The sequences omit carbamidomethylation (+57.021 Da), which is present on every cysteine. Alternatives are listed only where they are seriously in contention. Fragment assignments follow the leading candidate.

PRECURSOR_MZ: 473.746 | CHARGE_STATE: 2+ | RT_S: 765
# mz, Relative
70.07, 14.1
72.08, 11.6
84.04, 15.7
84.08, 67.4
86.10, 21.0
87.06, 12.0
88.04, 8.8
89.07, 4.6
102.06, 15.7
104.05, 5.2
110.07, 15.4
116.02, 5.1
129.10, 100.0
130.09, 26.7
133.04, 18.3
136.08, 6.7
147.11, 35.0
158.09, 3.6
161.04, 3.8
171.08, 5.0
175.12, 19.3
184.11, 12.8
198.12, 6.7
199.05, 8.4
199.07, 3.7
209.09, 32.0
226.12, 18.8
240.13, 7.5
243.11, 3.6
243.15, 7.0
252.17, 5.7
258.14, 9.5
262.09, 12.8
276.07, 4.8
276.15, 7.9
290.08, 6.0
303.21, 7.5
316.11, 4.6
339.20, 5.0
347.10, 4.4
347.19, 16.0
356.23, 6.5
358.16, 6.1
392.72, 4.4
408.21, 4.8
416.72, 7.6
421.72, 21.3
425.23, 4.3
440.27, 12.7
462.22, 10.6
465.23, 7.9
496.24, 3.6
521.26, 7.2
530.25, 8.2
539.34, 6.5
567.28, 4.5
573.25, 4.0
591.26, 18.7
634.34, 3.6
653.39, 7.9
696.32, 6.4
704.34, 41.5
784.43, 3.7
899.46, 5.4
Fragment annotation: Imm-E-18 = 84.04; Imm-K-17 = 84.08; Imm-L/I = 86.10; a(1) = 87.06; Imm-D = 88.04; Imm-E = 102.06; y(1)-18 = 129.10; y(1)-17 = 130.09; y(1) = 147.11; b(2)-17 = 226.12; b(2) = 243.15; y(2)-18 = 258.14; y(2) = 276.15; internal EDA = 316.11; b(3)-17 = 339.20; y(3) = 347.19; b(3) = 356.23; internal LED = 358.16; y(7)-17^2 = 408.21; y(7)^2 = 416.72; y(4) = 462.22; precursor-17^2 = 465.23; y(5)-18 = 573.25; y(5) = 591.26; y(6) = 704.34
Ranked matches:
#1 NKLEDAEK [confident]
Modifications: none
Chemical formula: C39H67N11O16
Calculated monoisotopic mass: 945.4767 Da
Matched intensity: 59%
Bond coverage: 7 of 7
Protein match: IolG (MEDL_61643, A0A8S3V0P9)
Protein positions: 14-21
Protein's organism: Mytilus edulis
Precursor neutral mass: 945.477 Da

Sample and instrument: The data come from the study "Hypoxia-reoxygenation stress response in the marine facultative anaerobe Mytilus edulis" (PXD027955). The sample was prepared from Mytilus edulis. Experimental condition: material: digestive gland mitochondria; extract: phosphoprotein enrichment; treatment: hypoxia-reoxygenation (10 min anoxia, 15 min reoxygenation). Proteolysis was carried out with trypsin. Source instrument: Q Exactive.